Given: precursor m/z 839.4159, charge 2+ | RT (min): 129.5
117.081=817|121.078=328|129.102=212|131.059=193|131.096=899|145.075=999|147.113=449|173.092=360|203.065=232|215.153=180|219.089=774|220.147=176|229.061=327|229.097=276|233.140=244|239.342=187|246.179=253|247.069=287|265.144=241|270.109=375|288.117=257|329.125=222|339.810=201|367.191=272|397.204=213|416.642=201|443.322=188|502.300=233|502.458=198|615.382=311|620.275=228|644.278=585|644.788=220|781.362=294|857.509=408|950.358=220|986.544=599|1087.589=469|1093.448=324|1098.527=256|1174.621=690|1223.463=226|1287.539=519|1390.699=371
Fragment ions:
y1	147.11
y2	246.18
y5	502.30
y6	615.38
y8	857.51
y9	986.54
y10	1087.59
y11	1174.62
y13	1390.70
b2	173.09
b3	288.12
b9	950.36
y1-H2O	129.10
b3-H2O	270.11
Sequence: ATDSESTEEILNAAVK
How sure: confident, 99%
Other possibilities: none close
Elemental formula: C69H116N18O30
Monoisotopic mass: 1676.8105 Da
Precursor error: +4.0 ppm
Source protein: Pyruvate kinase (LOC112294523, A9TZX1)
Taxon: Physcomitrium patens
Neutral mass: 1676.817 Da
Order taken from the database: A1-T2, S4-E5, N12-A14

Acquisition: Sample organism: Physcomitrium patens. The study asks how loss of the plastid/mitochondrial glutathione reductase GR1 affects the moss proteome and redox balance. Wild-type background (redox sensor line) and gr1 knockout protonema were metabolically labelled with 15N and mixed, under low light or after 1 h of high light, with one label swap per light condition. Digestion protease: trypsin. How were the spectra acquired? On Q Exactive, using HCD.